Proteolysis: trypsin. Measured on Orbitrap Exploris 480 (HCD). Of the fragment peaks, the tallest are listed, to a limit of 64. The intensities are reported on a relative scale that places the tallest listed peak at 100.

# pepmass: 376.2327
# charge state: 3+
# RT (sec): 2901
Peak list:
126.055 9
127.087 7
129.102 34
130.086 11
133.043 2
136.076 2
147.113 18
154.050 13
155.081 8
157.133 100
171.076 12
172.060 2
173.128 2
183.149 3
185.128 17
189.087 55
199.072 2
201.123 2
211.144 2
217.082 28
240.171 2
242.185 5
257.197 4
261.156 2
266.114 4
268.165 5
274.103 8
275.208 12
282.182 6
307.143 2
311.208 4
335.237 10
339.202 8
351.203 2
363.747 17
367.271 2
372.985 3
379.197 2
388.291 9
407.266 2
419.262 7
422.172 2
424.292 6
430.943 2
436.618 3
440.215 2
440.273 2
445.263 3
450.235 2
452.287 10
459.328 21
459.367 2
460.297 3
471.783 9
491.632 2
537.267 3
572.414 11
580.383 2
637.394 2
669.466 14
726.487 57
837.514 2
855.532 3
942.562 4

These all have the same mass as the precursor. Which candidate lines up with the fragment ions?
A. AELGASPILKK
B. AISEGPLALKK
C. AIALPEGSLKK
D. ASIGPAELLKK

B. b and y ions matched to peaks: 4 for A, 13 for B, 6 for C and 4 for D.

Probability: 99%
Labelled peaks: int(GP-CO) = 127.087 | y1-H2O = 129.102 | y1-NH3 = 130.086 | y1 = 147.113 | int(GP) = 155.081 | a2 = 157.133 | int(IS-CO) = 173.128 | int(PL-CO) = 183.149 | b2 = 185.128 | int(SE-CO) = 189.087 | int(SE-H2O) = 199.072 | int(IS) = 201.123 | int(PL) = 211.144 | int(SE) = 217.082 | int(LK) = 242.185 | y2-H2O = 257.197 | int(GPL) = 268.165 | int(SEG) = 274.103 | y2 = 275.208 | int(PLA) = 282.182 | y6^2 = 335.237 | int(GPLA) = 339.202 | y7^2 = 363.747 | y3 = 388.291 | y8-H2O^2 = 419.262 | b5-H2O = 440.215 | y4 = 459.328 | y9^2 = 471.783 | b6-H2O = 537.267 | y5 = 572.414 | y6 = 669.466 | y7 = 726.487 | y8-H2O = 837.514 | y8 = 855.532 | y9 = 942.562